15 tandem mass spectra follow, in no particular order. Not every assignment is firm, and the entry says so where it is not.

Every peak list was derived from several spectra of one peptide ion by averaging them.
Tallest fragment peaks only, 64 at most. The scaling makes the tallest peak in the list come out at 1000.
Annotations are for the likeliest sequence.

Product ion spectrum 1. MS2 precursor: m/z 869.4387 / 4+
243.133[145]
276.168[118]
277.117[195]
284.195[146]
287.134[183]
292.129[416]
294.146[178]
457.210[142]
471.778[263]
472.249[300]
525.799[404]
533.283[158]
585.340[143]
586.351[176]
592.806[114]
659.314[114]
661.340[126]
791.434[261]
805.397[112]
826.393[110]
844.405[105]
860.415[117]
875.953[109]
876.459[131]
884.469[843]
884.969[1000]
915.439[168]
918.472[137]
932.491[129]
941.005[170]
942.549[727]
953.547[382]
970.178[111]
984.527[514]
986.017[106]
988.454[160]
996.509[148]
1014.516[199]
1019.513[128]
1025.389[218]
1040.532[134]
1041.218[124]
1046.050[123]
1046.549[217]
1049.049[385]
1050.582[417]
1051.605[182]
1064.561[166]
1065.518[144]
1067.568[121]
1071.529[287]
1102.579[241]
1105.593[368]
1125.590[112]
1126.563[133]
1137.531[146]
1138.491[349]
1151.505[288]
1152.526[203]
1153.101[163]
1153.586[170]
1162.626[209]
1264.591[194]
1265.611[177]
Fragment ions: 884.97 is y(15)^2+ 13C, 884.47 is y(15)^2+, 984.53 is y(17)^2+, 1050.58 is y(10), 525.80 is y(10)^2+, 1049.05 is y(18)^2+, 953.55 is y(9), 1105.59 is y(19)^2+, 472.25 is y(4), 791.43 is y(14)^2+, 287.13 is y(2)-NH3, 1265.61 is b(12), 941.01 is y(16)^2+, 1153.59 is y(20)-NH3^2+, 1153.10 is y(20)-H2O^2+, 585.34 is y(5), 1040.53 is y(18)-NH3^2+, 876.46 is y(15)-NH3^2+ 13C, 932.49 is y(16)-NH3^2+, 875.95 is y(15)-NH3^2+
Assignment: AQ[+0.9840]SPAGFAEEYIIESIWNNRFPPGTILPAER
Chance of being right: 0.80
Other candidates: AQSPAGFAEEYIIESIWNN[+0.9840]RFPPGTILPAER (prob. 0.05)
Too few site-determining ions to place the modification firmly.
Protein match: Fatty acid metabolism regulator protein (fadR, P0A8V6)
Residues: 5-35

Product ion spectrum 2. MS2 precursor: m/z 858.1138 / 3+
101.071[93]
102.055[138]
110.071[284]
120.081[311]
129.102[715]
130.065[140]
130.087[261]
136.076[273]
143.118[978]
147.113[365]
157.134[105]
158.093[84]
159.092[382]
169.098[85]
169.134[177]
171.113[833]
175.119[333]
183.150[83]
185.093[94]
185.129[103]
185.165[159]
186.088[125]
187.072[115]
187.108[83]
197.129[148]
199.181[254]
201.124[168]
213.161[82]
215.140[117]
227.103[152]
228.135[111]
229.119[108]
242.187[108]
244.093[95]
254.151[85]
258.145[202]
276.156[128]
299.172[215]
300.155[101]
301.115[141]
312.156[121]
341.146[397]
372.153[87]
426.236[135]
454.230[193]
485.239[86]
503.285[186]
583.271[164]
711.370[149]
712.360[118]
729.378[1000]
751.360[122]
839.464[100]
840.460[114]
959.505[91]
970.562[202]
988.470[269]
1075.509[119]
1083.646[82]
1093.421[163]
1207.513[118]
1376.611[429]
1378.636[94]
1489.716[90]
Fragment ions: 729.38 is y(6), 143.12 is a(2), 171.11 is b(2), 129.10 is y(1)-H2O, 1376.61 is b(13), 341.15 is internal PEN, 159.09 is imm. W, 147.11 is y(1), 988.47 is b(10), 130.09 is y(1)-NH3, 258.15 is y(2)-H2O, 970.56 is y(8), 454.23 is internal PENL, 503.29 is y(4), 169.13 is internal PV-CO, 201.12 is internal DL-CO, 583.27 is internal PENLE, 185.17 is internal VL-CO, 227.10 is internal PE, 711.37 is y(6)-H2O, 197.13 is internal PV, 301.12 is internal GEN, 130.07 is y(2)-NH3^2+, 102.06 is imm. E, 276.16 is y(2), 186.09 is internal NA, 1075.51 is b(11), 712.36 is y(6)-NH3, 187.07 is internal GE, 840.46 is y(7)-NH3, 228.14 is internal NL, 242.19 is internal LK, 229.12 is internal DL, 300.16 is internal LGE, 839.46 is y(7)-H2O, 244.09 is internal EN, 959.51 is y(16)^2+, 1489.72 is b(14), 372.15 is internal GENA, 169.10 is internal AP, 158.09 is internal NA-CO, 213.16 is internal VL, 1083.65 is y(9)
Assignment: AVLGENAPVDSWDLILKPENLEK, carrying a sodium ion in place of a proton (+21.982 Da) at an undetermined site
Chance of being right: 0.99
Protein match: Putrescine-binding periplasmic protein PotF (potF, P31133)
Residues: 149-171

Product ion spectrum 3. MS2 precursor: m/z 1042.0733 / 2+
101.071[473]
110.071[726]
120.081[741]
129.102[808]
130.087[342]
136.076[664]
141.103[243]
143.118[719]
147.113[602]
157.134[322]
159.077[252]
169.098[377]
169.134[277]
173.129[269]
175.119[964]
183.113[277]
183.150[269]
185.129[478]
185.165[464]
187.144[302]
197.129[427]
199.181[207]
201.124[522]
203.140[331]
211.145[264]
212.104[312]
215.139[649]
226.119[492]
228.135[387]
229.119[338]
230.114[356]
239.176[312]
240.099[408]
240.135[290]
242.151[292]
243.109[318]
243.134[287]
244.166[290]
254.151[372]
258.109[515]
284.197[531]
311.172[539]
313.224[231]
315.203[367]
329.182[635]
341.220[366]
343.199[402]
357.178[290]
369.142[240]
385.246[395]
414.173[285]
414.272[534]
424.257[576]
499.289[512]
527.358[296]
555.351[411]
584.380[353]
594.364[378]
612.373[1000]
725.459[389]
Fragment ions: 612.37 is b(7), 143.12 is a(2), 424.26 is b(5)-H2O, 284.20 is b(3), 185.13 is y(2)-H2O, 101.07 is imm. Q, 555.35 is b(6), 385.25 is b(4), 725.46 is b(8), 594.36 is b(7)-H2O, 584.38 is a(7), 203.14 is y(2), 527.36 is a(6)
Assignment: AVITGLGIVSSIGNNQQEVLA
Chance of being right: 0.90
Modified residues: none
Cleavages seen: 6 of 20
Protein match: 3-oxoacyl-[acyl-carrier-protein] synthase 1 (fabB, P0A953)
Residues: 4-24
Order taken from the database: A1-I3, G5-L6, V9-V19, L20-A21

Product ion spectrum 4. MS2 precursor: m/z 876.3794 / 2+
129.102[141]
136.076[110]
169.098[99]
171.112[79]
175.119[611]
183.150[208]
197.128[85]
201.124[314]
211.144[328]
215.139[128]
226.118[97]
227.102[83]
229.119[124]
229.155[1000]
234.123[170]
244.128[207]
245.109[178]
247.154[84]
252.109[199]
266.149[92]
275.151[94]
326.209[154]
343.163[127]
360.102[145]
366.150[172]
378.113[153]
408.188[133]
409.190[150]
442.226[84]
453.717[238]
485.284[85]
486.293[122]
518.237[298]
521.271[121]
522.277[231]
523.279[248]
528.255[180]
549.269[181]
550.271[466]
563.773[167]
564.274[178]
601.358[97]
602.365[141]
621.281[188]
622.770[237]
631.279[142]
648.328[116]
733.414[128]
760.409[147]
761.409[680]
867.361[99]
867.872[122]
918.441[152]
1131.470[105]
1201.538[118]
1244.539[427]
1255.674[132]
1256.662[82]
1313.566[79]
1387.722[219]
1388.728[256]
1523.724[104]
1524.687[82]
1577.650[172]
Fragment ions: 175.12 is y(1), 1244.54 is y(9)-NH3, 518.24 is y(7)^2+, 453.72 is y(6)^2+, 622.77 is y(9)-NH3^2+, 621.28 is y(4), 1577.65 is b(12), 378.11 is b(3), 360.10 is b(3)-H2O, 631.28 is y(9)^2+, 867.87 is p-NH3^2+, 1131.47 is b(9)
Assignment: C[+39.9949]SFLPEEREWMER
Chance of being right: 0.99
Modified residues: cyclised carbamidomethylation on C1
Cleavages seen: 6 of 12
Order taken from the database: C1-F3, P5-E6, R8-E9, W10-E12

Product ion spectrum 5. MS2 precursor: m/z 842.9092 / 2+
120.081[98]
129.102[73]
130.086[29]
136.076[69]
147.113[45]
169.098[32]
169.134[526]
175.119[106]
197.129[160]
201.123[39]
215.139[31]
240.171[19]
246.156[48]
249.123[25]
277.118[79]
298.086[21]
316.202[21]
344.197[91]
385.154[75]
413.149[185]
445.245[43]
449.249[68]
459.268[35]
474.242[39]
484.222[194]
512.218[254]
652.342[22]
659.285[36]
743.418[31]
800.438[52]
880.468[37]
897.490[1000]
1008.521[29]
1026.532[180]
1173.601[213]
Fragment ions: 897.49 is y(10), 169.13 is internal PV-CO, 512.22 is b(5), 1173.60 is y(12), 484.22 is a(5), 413.15 is b(4), 1026.53 is y(11), 197.13 is internal PV, 175.12 is y(1), 120.08 is imm. F, 344.20 is internal PVF, 277.12 is internal FE, 385.15 is a(4), 449.25 is y(10)^2+, 800.44 is y(9), 246.16 is y(2), 880.47 is y(10)-NH3, 659.29 is b(6), 459.27 is y(4), 169.10 is internal AP, 743.42 is y(8), 1008.52 is y(11)-H2O, 249.12 is internal FE-CO, 298.09 is b(3)-H2O
Assignment: C[+39.9949]TAPVFEPGGGGINVAR
Chance of being right: 0.99
Modified residues: cyclised carbamidomethylation on C1
Cleavages seen: 9 of 16
Protein match: ATP-dependent 6-phosphofructokinase isozyme 2 (pfkB, P06999)
Residues: 30-46
Order taken from the database: C1-P4, G10-I13, N14-V15

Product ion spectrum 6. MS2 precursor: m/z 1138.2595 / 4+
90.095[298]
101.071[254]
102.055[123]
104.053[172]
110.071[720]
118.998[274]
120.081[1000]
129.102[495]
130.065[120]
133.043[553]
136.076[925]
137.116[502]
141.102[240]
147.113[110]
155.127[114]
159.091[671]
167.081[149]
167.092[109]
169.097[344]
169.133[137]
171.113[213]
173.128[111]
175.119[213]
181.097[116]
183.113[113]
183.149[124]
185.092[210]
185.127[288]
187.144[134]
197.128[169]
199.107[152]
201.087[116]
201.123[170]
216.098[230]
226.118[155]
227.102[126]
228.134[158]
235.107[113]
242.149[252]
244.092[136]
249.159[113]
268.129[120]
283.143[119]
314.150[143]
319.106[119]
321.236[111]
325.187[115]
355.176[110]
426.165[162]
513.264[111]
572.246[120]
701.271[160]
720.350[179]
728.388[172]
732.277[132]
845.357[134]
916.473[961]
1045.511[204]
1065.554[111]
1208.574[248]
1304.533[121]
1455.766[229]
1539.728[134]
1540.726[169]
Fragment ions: 120.08 is imm. F, 916.47 is y(8), 136.08 is imm. Y, 110.07 is imm. H, 159.09 is imm. W, 133.04 is imm. C(cam), 101.07 is imm. Q, 1208.57 is y(10), 175.12 is y(1), 1045.51 is y(9), 720.35 is y(6), 1540.73 is y(13) 13C, 845.36 is b(7), 1539.73 is y(13), 732.28 is b(6), 102.06 is imm. E, 1304.53 is b(11), 572.25 is b(5)
Assignment: DGVYHC[+57.0215]LIC[+57.0215]DAPLFHSQTKYDSGCGWPSFYEPVSEESIR
Chance of being right: 0.90
Modified residues: carbamidomethylation on C6 and carbamidomethylation on C9
Cleavages seen: 10 of 38
Protein match: Peptide methionine sulfoxide reductase MsrB (msrB, P0A746)
Residues: 41-79
Order taken from the database: D1-H5, I8-A11, P12-W26, P27-F29, P32-V33, S34-I38

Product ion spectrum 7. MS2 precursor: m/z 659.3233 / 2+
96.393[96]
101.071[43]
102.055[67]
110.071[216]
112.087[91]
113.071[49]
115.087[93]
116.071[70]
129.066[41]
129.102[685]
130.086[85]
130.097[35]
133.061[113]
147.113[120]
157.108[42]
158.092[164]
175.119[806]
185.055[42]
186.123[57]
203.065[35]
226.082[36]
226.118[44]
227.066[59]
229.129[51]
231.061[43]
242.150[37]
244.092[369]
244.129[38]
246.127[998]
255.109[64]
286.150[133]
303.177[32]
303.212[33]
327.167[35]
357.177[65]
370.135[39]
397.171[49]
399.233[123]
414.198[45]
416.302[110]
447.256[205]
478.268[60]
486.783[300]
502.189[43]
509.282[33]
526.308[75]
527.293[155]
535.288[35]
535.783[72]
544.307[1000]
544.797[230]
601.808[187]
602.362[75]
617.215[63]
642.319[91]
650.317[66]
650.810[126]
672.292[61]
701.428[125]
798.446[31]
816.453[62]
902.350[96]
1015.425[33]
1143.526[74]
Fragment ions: 175.12 is y(1), 486.78 is y(8)^2+, 601.81 is y(10)^2+, 158.09 is y(1)-NH3, 650.81 is p-NH3^2+, 701.43 is y(6), 416.30 is y(3), 902.35 is b(8), 112.09 is imm. R-NH3, 602.36 is y(5), 1143.53 is b(10), 535.78 is y(9)-NH3^2+, 102.06 is imm. E, 650.32 is p-H2O^2+, 617.22 is b(5), 816.45 is y(7), 478.27 is y(8)-NH3^2+, 502.19 is b(4), 231.06 is b(2), 157.11 is y(1)-H2O, 203.07 is a(2), 535.29 is y(9)-H2O^2+, 303.21 is y(2), 1015.43 is b(9), 798.45 is y(7)-H2O
Assignment: DDDRDVGELKR
Chance of being right: 0.99
Modified residues: none
Cleavages seen: 9 of 10
Order taken from the database: G7-E8

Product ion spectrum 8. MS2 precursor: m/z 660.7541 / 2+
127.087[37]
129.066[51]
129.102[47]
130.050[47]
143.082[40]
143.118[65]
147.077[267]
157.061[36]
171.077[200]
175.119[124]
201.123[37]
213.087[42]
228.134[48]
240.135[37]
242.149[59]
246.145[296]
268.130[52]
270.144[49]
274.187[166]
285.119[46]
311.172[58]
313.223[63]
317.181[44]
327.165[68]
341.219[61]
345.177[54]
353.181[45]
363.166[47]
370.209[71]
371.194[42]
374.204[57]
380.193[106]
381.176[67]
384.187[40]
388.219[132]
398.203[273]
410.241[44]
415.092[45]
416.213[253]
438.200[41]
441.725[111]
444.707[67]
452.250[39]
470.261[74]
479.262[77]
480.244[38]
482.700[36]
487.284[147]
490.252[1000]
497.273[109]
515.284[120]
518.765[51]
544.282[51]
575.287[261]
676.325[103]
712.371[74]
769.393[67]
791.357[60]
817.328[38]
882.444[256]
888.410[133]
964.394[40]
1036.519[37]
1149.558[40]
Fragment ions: 274.19 is y(2), 888.41 is y(8), 175.12 is y(1), 676.33 is y(6), 444.71 is y(8)^2+, 791.36 is y(7), 415.09 is b(4)-H2O
Assignment: C[+39.9949]DSSPDSAEDVR
Chance of being right: 0.90
Modified residues: cyclised carbamidomethylation on C1
Cleavages seen: 5 of 11
Order taken from the database: C1-S4, S7-D10

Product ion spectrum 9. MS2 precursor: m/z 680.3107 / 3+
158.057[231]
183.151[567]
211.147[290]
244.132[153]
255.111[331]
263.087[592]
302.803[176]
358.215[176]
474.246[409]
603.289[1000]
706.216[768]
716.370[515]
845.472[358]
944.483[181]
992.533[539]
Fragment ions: 603.29 is y(5), 706.22 is b(6), 263.09 is a(2), 716.37 is y(6), 474.25 is y(4), 944.48 is y(8)
Assignment: C[+39.9949]FEDNGLLYDLLEQNGR
Chance of being right: 0.90
Modified residues: cyclised carbamidomethylation on C1
Cleavages seen: 5 of 16
Protein match: Regulator of ribonuclease activity A (rraA, P0A8R0)
Residues: 41-57
Order taken from the database: C1-G6, L7-Y9, D10-L11, Q14-R17

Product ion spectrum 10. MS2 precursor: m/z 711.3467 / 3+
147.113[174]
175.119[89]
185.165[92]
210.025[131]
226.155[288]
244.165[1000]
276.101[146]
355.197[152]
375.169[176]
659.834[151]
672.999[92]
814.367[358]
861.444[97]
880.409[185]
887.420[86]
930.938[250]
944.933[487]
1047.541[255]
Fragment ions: 244.17 is y(2), 944.93 is b(16)^2+, 814.37 is b(7), 226.16 is y(2)-H2O, 880.41 is b(15)^2+, 147.11 is y(1), 355.20 is y(3)-H2O, 659.83 is y(11)^2+, 673.00 is y(17)^3+
Assignment: DGRIEQDGTPREIYEEPK
Chance of being right: 0.60

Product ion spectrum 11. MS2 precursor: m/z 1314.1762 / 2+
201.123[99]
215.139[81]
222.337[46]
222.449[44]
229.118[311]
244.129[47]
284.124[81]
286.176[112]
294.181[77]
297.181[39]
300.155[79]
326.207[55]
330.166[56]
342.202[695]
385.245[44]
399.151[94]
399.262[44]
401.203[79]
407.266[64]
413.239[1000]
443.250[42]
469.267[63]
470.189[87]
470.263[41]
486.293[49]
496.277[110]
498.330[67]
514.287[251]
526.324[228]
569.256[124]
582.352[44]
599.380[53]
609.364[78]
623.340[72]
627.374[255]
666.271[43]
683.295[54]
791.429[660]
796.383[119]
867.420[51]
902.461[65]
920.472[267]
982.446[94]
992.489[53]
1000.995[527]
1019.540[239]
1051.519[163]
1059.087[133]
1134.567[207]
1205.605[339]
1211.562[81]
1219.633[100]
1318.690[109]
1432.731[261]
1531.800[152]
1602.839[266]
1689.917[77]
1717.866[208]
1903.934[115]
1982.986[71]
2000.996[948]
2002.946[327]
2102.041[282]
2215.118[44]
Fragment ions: 413.24 is b(4), 2001.00 is y(19), 342.20 is b(3), 791.43 is y(7), 1001.00 is y(19)^2+, 1205.61 is y(11), 229.12 is b(2), 2102.04 is y(20), 920.47 is y(8), 1602.84 is y(15), 1432.73 is y(13), 627.37 is b(6), 1019.54 is y(9), 526.32 is b(5), 1717.87 is y(16), 1134.57 is y(10), 1051.52 is y(20)^2+, 1531.80 is y(14), 569.26 is internal PGEN[+0.9840]AV, 1903.93 is y(18), 286.18 is internal AIT, 1318.69 is y(12), 201.12 is a(2), 399.15 is internal PGEN[+0.9840], 470.19 is internal PGEN[+0.9840]A, 284.12 is internal PGE, 215.14 is internal IT, 300.16 is internal IAD, 401.20 is internal ASEL, 609.36 is b(6)-H2O, 294.18 is y(2), 623.34 is y(5), 1982.99 is y(19)-H2O, 498.33 is a(5), 902.46 is y(8)-H2O, 407.27 is y(3), 330.17 is internal SEL, 599.38 is a(6), 992.49 is y(19)-NH3^2+, 399.26 is internal LAIT, 2215.12 is y(21), 385.25 is a(4)
Assignment: DLLAITPGEN[+0.9840]AVNIADVEPASELFK
Chance of being right: 0.99
Modified residues: deamidation on N10
Cleavages seen: 19 of 24
Protein match: Glutamate synthase [NADPH] large chain (gltB, P09831)
Residues: 832-856
Order taken from the database: D1-L2, G8-E9, P19-A20, S21-E22, F24-K25

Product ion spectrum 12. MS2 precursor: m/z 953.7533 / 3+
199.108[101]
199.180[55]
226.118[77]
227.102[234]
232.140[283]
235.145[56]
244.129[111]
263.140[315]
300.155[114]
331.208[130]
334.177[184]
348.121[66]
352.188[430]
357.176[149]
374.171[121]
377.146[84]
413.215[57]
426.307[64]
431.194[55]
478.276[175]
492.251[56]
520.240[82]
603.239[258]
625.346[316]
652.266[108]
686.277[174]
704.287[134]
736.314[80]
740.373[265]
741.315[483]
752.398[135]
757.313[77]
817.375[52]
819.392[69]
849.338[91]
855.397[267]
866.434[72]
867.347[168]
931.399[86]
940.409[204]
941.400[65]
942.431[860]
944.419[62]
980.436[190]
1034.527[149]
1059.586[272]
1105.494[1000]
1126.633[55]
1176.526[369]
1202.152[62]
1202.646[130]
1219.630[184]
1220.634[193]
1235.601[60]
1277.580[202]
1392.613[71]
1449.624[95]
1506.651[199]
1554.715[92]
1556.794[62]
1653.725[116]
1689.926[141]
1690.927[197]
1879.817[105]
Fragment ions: 1105.49 is y(9), 942.43 is y(8), 1176.53 is y(10), 625.35 is y(5), 232.14 is y(2), 855.40 is y(7), 740.37 is y(6), 603.24 is internal PEFGGD, 227.10 is internal PE, 940.41 is y(17)^2+, 1277.58 is y(11), 1506.65 is y(14), 980.44 is b(9), 334.18 is internal LGY, 478.28 is y(4), 867.35 is b(8), 357.18 is b(4), 331.21 is y(3), 374.17 is internal PEF, 1653.73 is y(15), 300.16 is b(3), 1879.82 is y(17), 199.11 is internal PE-CO, 1449.62 is y(13), 849.34 is b(8)-H2O, 931.40 is y(17)-H2O^2+, 377.15 is internal FGGD, 520.24 is b(5), 736.31 is b(7), 1392.61 is y(12), 348.12 is internal TDM, 492.25 is a(5), 431.19 is internal PEFG
Assignment: DALGYTDMLPEFGGDTAYSDDFFVGR
Chance of being right: 0.99
Modified residues: none
Cleavages seen: 20 of 25
Protein match: Outer membrane porin F (ompF, P02931)
Residues: 129-154
Order taken from the database: D1-L3, T6-D7, P10-E11, G25-R26

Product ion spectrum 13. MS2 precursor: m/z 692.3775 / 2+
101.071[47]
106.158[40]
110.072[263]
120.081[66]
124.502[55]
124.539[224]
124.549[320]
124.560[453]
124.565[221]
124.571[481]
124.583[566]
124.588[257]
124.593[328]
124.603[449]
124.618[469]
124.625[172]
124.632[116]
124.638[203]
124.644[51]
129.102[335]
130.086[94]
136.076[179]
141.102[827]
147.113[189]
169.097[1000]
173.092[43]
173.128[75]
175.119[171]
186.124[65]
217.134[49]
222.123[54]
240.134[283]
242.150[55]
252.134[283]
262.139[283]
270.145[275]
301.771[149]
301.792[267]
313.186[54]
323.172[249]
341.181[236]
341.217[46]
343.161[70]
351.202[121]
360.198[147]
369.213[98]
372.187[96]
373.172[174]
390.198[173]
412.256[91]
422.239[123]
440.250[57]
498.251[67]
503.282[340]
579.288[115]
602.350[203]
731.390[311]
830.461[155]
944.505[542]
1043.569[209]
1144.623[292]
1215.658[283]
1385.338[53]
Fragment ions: 169.10 is b(2), 141.10 is a(2), 944.51 is y(8), 503.28 is y(4), 129.10 is y(1)-H2O, 731.39 is y(6), 1144.62 is y(10), 1215.66 is y(11), 252.13 is internal PAT-H2O, 240.13 is b(3), 262.14 is y(2), 270.15 is internal PAT, 323.17 is b(4)-H2O, 341.18 is b(4), 1043.57 is y(9), 602.35 is y(5), 147.11 is y(1), 373.17 is y(3)-NH3, 390.20 is y(3), 830.46 is y(7), 422.24 is b(5)-H2O, 369.21 is internal PATV, 372.19 is y(3)-H2O, 130.09 is y(1)-NH3, 412.26 is a(5), 343.16 is internal NVE, 440.25 is b(5), 242.15 is internal LQ, 222.12 is b(3)-H2O, 313.19 is a(4), 101.07 is imm. Q, 341.22 is internal VLQ, 173.09 is internal AT
Assignment: APATVNVEVLQDK
Chance of being right: 0.99
Modified residues: none
Cleavages seen: 11 of 12
Protein match: Aldose sugar dehydrogenase YliI (yliI, P75804)
Residues: 21-33
Order taken from the database: A1-P2

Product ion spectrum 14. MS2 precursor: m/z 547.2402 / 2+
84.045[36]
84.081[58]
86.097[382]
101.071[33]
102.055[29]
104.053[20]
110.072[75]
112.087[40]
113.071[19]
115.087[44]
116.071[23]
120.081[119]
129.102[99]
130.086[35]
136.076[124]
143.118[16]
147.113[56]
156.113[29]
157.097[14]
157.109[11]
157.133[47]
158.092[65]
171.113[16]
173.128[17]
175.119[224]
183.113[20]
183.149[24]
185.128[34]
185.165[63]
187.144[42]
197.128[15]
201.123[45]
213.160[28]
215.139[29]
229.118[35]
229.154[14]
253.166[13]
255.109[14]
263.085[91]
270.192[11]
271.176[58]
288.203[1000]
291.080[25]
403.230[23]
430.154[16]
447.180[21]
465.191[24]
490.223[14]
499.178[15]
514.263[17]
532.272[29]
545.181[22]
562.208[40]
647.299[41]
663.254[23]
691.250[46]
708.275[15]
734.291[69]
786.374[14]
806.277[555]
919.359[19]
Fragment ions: 288.20 is y(2), 806.28 is b(6), 86.10 is imm. L/I, 175.12 is y(1), 120.08 is imm. F, 263.09 is a(2), 158.09 is y(1)-NH3, 271.18 is y(2)-NH3, 691.25 is b(5), 201.12 is internal DL-CO, 647.30 is y(5), 562.21 is b(4), 112.09 is imm. R-NH3, 84.05 is imm. E-H2O, 229.12 is internal DL, 102.06 is imm. E, 532.27 is y(4), 291.08 is b(2), 663.25 is a(5), 403.23 is y(3), 545.18 is b(4)-NH3, 447.18 is b(3), 919.36 is b(7), 514.26 is y(4)-H2O, 430.15 is b(3)-NH3, 786.37 is y(6)-NH3, 157.11 is y(1)-H2O, 270.19 is y(2)-H2O
Assignment: C[+39.9949]FRDEDLR
Chance of being right: 0.99
Modified residues: cyclised carbamidomethylation on C1
Cleavages seen: 6 of 7
Protein match: Aspartate--tRNA ligase (aspS, P21889)
Residues: 215-222
Order taken from the database: C1-F2

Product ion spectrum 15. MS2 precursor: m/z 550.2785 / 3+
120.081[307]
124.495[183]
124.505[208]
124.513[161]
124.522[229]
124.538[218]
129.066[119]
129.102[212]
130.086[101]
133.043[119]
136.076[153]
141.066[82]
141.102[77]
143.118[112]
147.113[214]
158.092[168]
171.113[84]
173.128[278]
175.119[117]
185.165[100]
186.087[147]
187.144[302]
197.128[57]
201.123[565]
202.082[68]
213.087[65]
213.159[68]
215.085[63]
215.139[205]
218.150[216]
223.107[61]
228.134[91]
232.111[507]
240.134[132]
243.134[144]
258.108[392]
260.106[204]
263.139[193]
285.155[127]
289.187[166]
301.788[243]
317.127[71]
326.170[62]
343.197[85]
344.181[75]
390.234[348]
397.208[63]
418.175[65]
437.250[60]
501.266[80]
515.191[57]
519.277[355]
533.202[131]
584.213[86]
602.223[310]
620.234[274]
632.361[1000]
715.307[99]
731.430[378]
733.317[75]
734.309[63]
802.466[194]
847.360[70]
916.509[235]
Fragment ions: 632.36 is y(6), 201.12 is y(2)-NH3, 232.11 is a(2), 731.43 is y(7), 519.28 is y(5), 390.23 is y(4), 602.22 is b(6)-H2O, 620.23 is b(6), 916.51 is y(9), 218.15 is y(2), 147.11 is y(1), 129.10 is y(1)-H2O, 215.14 is internal LE-CO, 260.11 is b(2), 802.47 is y(8), 158.09 is internal NA-CO, 289.19 is y(3), 186.09 is internal NA, 243.13 is internal LE, 533.20 is b(5), 285.16 is internal NAV, 133.04 is a(1), 143.12 is internal AV-CO, 130.09 is y(1)-NH3, 185.17 is internal VL-CO, 715.31 is b(7)-H2O, 228.13 is internal IN, 171.11 is internal AV, 501.27 is y(5)-H2O, 733.32 is b(7), 344.18 is internal LET, 317.13 is b(3), 847.36 is b(8), 213.16 is internal VL, 418.18 is b(4), 734.31 is b(7) 13C, 326.17 is internal LET-H2O, 515.19 is b(5)-H2O
Assignment: C[+57.0215]VGTDSINAVLETAAK
Chance of being right: 0.99
Modified residues: carbamidomethylation on C1
Cleavages seen: 14 of 15
Protein match: Fructose-bisphosphate aldolase class 2 (fbaA, P0AB71)
Residues: 37-52
Order taken from the database: C1-V2

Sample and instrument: The sample derives from Escherichia coli. Fragmentation mode: HCD.